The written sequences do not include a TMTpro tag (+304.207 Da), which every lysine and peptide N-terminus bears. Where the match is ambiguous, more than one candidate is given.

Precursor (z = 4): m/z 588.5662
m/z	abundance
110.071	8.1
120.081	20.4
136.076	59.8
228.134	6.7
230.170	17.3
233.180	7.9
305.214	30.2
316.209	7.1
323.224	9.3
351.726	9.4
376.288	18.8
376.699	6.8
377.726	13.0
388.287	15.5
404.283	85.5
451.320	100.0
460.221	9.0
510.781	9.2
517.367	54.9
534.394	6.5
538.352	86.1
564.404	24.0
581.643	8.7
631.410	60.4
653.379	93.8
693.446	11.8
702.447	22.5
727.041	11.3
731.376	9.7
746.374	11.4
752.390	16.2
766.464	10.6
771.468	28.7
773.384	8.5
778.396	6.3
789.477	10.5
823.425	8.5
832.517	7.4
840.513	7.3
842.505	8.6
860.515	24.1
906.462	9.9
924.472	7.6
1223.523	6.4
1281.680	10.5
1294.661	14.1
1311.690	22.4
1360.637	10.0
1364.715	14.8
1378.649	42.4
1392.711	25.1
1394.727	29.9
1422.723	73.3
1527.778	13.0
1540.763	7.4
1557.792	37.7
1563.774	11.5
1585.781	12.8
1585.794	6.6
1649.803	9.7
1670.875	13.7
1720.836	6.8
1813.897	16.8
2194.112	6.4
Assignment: VLNASAIPEGQYIDSK with a calcium ion in place of two protons (+37.947 Da); the site is not settled (confidence 90%)
Precursor neutral mass: 2350.236 Da
Matched peaks:
imm. Y: 136.08
LN internal: 228.13
whole tag: 305.21
a1: 376.29
b1: 404.28
y1: 451.32
b2: 517.37
y2: 538.35
b3: 631.41
y3: 653.38
b4: 702.45
y10^2: 746.37
y4: 766.46
b5-H2O: 771.47
b5: 789.48
a6: 832.52
b6-H2O: 842.51
b6: 860.52
b10: 1294.66
y9-H2O: 1360.64
y9: 1378.65
a11: 1394.73
b11: 1422.72
a12: 1557.79
b12: 1585.78
y12: 1649.80
y13: 1720.84
b14: 1813.90

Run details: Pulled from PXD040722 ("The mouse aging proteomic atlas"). Species: Mus musculus. Protein digestion was performed with trypsin. Run on Orbitrap Fusion Lumos.